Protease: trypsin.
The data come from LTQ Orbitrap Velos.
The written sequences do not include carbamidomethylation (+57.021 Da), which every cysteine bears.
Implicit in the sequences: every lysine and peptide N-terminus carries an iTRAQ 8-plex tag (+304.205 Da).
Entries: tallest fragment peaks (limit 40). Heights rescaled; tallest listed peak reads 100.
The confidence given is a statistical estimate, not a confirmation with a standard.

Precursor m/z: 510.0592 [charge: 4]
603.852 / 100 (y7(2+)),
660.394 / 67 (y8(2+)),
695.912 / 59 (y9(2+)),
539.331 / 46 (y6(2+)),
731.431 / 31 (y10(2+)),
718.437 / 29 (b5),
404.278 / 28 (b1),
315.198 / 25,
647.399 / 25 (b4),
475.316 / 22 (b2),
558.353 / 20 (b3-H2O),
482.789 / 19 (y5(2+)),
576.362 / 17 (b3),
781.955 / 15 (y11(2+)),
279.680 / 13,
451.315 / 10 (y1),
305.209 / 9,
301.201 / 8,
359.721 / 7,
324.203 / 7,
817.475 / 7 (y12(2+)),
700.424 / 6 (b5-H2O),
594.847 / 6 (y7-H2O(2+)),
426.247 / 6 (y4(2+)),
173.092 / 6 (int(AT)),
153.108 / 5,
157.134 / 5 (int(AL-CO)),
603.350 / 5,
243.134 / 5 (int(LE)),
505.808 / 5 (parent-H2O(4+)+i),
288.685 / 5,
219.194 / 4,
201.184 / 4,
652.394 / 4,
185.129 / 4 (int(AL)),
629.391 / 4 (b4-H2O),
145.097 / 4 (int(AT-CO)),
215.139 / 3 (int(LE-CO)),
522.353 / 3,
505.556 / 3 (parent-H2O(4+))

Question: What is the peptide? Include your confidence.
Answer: VATAALEILRDEK
Reliability: 99%
Close rivals: -

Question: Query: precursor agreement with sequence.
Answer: That is an error of -0.7 ppm, since the calculated m/z is 510.0596.

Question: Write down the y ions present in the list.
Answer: y1, y4, y5, y6, y7, y8, y9, y10, y11 and y12.